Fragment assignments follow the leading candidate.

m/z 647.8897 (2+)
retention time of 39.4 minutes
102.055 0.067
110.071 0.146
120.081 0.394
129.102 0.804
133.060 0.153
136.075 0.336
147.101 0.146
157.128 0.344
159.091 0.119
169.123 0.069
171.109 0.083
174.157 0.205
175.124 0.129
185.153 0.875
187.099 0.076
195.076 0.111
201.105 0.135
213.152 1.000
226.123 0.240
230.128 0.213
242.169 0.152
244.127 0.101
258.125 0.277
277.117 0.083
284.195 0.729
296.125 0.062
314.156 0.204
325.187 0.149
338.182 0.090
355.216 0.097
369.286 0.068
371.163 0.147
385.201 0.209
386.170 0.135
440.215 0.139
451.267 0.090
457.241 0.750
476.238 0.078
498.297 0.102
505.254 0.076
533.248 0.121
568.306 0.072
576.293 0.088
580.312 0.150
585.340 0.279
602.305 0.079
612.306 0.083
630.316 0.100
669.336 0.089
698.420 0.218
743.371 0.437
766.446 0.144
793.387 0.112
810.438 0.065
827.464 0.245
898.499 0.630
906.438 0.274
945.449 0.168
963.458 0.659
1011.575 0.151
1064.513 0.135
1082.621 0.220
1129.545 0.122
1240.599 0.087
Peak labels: y1 (133.060), y4 (457.241), y5 (585.340), y6 (698.420), y7 (827.464), y8 (898.499), y9 (1011.575), y10 (1082.621), b3 (284.195), y4-NH3 (440.215), y5-NH3 (568.306), y7-NH3 (810.438), int PQV (325.187), immonium E (102.055)
Leading candidate: VLAIAEIKPQVN
Assignment confidence: 99%
Mods: none | Precursor mass error: -0.6 ppm | Matched intensity: 27% | Cleavages seen: 8 of 11 | Peptide ends: one end was not made by the enzyme

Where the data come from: For digestion, trypsin was used.